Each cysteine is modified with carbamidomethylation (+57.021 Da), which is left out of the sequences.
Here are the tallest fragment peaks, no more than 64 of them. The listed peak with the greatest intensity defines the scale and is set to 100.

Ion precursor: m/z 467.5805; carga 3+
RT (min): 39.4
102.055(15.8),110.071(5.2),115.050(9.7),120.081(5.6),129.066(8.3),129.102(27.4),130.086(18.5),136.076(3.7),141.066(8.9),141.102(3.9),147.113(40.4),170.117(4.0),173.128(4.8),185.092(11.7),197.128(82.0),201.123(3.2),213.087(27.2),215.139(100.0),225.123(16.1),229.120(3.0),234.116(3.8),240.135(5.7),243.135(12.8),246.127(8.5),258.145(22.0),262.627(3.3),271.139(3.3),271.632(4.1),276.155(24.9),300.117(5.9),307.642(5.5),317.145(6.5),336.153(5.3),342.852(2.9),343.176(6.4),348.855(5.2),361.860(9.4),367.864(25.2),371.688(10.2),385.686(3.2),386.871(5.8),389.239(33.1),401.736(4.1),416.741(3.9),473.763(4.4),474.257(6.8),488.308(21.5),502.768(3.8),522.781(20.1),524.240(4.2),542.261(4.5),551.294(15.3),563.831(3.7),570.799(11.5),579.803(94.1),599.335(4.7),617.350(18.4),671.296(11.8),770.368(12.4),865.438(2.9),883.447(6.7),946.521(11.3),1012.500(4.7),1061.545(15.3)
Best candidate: ELPDSK(gg)EVLEK
Confidence: firm, 99%
Mods: a diglycine remnant of ubiquitin on K6
Formula: C60H101N15O23
Calculated monoisotopic mass: 1399.7195 Da
Matched intensity: 65%
Cleavages seen: 8 of 10
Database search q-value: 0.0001
Fragment assignments:
a1 102.055
y1-H2O 129.102
y1-NH3 130.086
y1 147.113
internal-PD-CO 185.092
internal-EV-CO 201.123
internal-PD 213.087
a2 215.139
b2-H2O 225.123
internal-EV 229.120
b2 243.135
y2-H2O 258.145
y2 276.155
internal-PDS 300.117
y9+++ 386.871
y3 389.239
y7++ 473.763
y4 488.308
b5-H2O 524.240
y9-H2O++ 570.799
y9++ 579.803
y5-H2O 599.335
y5 617.350
internal-PDSK(gg)E 671.296
internal-PDSK(gg)EV 770.368
y7 946.521
b8 1012.500
y8 1061.545

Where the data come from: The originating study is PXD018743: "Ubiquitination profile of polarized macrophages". Source species: Mus musculus. The peptides come from proteins digested with trypsin. Fragmentation by HCD; spectra measured on Q Exactive.